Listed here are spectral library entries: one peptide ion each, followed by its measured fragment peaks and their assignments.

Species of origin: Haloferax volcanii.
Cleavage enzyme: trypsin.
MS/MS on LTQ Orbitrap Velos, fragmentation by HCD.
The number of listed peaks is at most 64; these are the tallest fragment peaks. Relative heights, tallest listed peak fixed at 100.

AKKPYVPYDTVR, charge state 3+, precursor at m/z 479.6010
(110.071 3.7)
(115.087 9.6)
(129.102 64.8)
(136.076 18.5) [imm(Y)]
(158.092 4.5) [y1-NH3]
(173.129 5.0) [int(TV-CO)]
(175.119 29.9) [y1]
(183.113 3.4) [b2-NH3]
(183.149 6.1)
(200.139 10.4) [b2]
(201.124 4.6) [int(TV)]
(222.160 3.4)
(226.156 3.1) [int(KP)]
(233.129 46.9) [int(PY-CO)]
(237.160 3.2)
(256.166 3.9)
(257.161 7.7) [y2-NH3]
(257.197 4.6) [int(KK)]
(261.123 37.5) [int(PY)]
(274.188 5.6) [y2]
(278.150 6.1)
(279.097 3.8) [int(YD)]
(280.682 14.8)
(294.698 3.4)
(298.140 4.5)
(301.190 3.2)
(307.705 22.5)
(321.703 3.6)
(328.234 4.6) [b3]
(329.208 4.6)
(330.216 28.0)
(331.208 4.0)
(358.208 4.3) [y3-NH3]
(360.192 13.9) [int(PYV)]
(361.223 4.9)
(362.134 3.1) [int(YDT-H2O)]
(371.206 4.0)
(375.235 50.8) [y3]
(375.693 12.0) [y6++]
(376.151 14.7) [int(PYD)]
(378.742 10.3)
(380.146 5.9) [int(YDT)]
(389.217 6.7) [int(KPY)]
(417.214 5.5)
(443.266 4.7)
(459.188 5.3)
(460.292 11.9)
(473.237 5.9) [y4-NH3]
(477.199 8.0) [int(PYDT)]
(488.287 10.4) [int(KPYV)]
(490.262 50.2) [y4]
(516.283 3.4)
(545.298 3.2)
(560.358 3.1)
(570.344 3.3) [b5-H2O]
(588.339 4.4)
(616.381 12.3)
(636.299 4.0) [y5-NH3]
(644.378 3.5)
(653.325 78.8) [y5]
(687.418 6.0) [b6]
(732.369 4.6) [y6-H2O]
(733.355 6.3) [y6-NH3]
(750.378 100.0) [y6]
Confidence in the match: very strong

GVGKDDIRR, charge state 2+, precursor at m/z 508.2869
(110.071 2.3)
(112.087 5.3) [imm(R-NH3)]
(129.102 100.0) [a2]
(141.102 3.3)
(157.098 9.3) [b2]
(158.093 1.7) [y1-NH3]
(169.098 2.9)
(175.119 38.1) [y1]
(186.124 27.2) [a3]
(196.108 1.6) [b3-H2O]
(214.119 2.1) [b3]
(222.656 12.4)
(253.165 2.0)
(280.169 12.7) [y4++]
(288.203 8.8)
(301.152 3.8) [int(GKD)]
(314.192 2.3) [y2-NH3]
(329.167 1.5) [y5-NH3++]
(331.223 1.6) [y2]
(337.684 3.2) [y5++]
(384.271 4.8)
(385.229 1.8)
(393.220 3.8) [y6-NH3++]
(401.731 5.7) [y6++]
(402.281 2.8)
(403.232 3.0)
(416.179 4.2) [int(GKDD)]
(421.235 1.8) [b8++]
(421.729 7.8) [y7-NH3++]
(427.279 11.7) [y3-NH3]
(430.241 20.5) [y7++]
(444.305 11.9) [y3]
(457.241 2.8) [b5]
(479.777 5.2) [y8++]
(482.253 3.6)
(490.765 3.8)
(499.284 2.2) [p-H2O++]
(499.774 6.8) [p-NH3++]
(500.284 2.4)
(518.258 2.8)
(542.304 10.1) [y4-NH3]
(543.300 1.9)
(559.332 7.2) [y4]
(572.268 4.9) [b6]
(614.325 5.2)
(632.339 3.4)
(639.321 2.3)
(640.311 1.5)
(646.335 1.7)
(656.352 2.9) [y5-H2O]
(657.331 19.2) [y5-NH3]
(674.358 7.2) [y5]
(685.362 4.4) [b7]
(702.398 1.9)
(703.373 7.6)
(781.438 1.9)
(785.416 2.8)
(799.445 5.9)
(817.449 3.2)
(824.430 2.2) [b8-NH3]
(825.426 2.7)
(841.458 5.7) [b8]
(842.451 21.2) [y7-NH3]
(859.469 15.0) [y7]
Confidence in the match: very strong

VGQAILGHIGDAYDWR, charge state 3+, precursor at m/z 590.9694
(101.071 10.8) [imm(Q)]
(110.071 33.9) [imm(H)]
(157.097 11.0) [b2]
(159.092 6.2) [imm(W)]
(167.093 7.9) [int(GH-CO)]
(171.090 4.1)
(175.119 14.6) [y1]
(182.439 4.4)
(186.088 17.3) [int(GQ)]
(195.088 20.1) [int(GH)]
(200.102 7.4) [int(QA)]
(223.155 4.6)
(246.156 9.3)
(251.732 4.1)
(257.124 22.2) [int(GQA)]
(285.156 12.5) [b3]
(308.172 26.0) [int(LGH)]
(344.168 8.2) [y2-NH3]
(361.198 100.0) [y2]
(393.258 5.1)
(421.255 7.2) [int(ILGH)]
(566.762 5.2) [y9++]
(678.353 4.3)
(701.319 4.3)
(710.325 18.3) [y5]
(765.364 4.5)
(825.354 4.5) [y6]
(882.372 44.3) [y7]
(995.459 35.2) [y8]
(1179.579 4.8)
(1189.548 17.4) [y10]
(1302.608 8.9)
(1568.287 5.9)
Confidence in the match: very strong

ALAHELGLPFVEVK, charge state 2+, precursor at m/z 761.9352
(102.055 7.8) [imm(E)]
(110.071 93.8) [imm(H)]
(120.079 5.2) [imm(F)]
(129.102 34.3) [y1-H2O]
(130.086 32.1) [y1-NH3]
(136.087 7.1)
(147.113 54.9) [y1]
(154.086 6.2)
(157.134 26.1) [a2]
(164.081 5.2)
(166.060 6.0)
(181.108 27.1) [int(AH-CO)]
(185.129 27.4) [b2]
(192.077 7.6)
(201.123 11.5) [int(VE-CO)]
(209.103 28.9) [int(AH)]
(217.134 25.1) [int(PF-CO)]
(219.150 4.8)
(228.170 4.9) [a3]
(229.119 11.5) [int(VE)]
(239.113 11.1) [int(HE-CO)]
(245.129 42.6) [int(PF)]
(246.181 40.4) [y2]
(267.109 24.9) [int(HE)]
(273.636 5.9)
(300.158 5.0) [int(ELG)]
(338.148 19.3) [int(AHE)]
(344.197 24.7) [int(PFV)]
(357.213 28.0) [y3-H2O]
(359.691 6.0)
(362.182 7.6)
(365.230 28.9) [a4]
(375.223 20.7) [y3]
(376.189 4.9) [int(FVE)]
(393.225 35.2) [b4]
(395.210 6.9)
(437.215 10.0) [int(HELG)]
(451.227 11.0) [int(LAHE)]
(451.755 6.8) [b9++]
(473.240 44.8) [int(PFVE)]
(474.289 15.7) [y4]
(486.306 5.2)
(494.272 15.7) [a5]
(508.252 6.3)
(522.264 45.3) [b5]
(544.313 6.7)
(550.297 21.9)
(572.311 8.3) [int(PFVEV)]
(621.333 14.2)
(634.367 5.2)
(635.352 17.5) [b6]
(692.372 54.4) [b7]
(718.412 42.4) [y6]
(777.462 22.2) [a8]
(787.433 5.3)
(794.422 8.8)
(805.457 100.0) [b8]
(870.880 5.2)
(888.511 9.2) [y8]
(1001.600 17.3) [y9]
(1021.586 8.6) [a10]
(1049.578 21.0) [b10]
(1050.567 12.5)
(1130.643 10.0) [y10]
Confidence in the match: very strong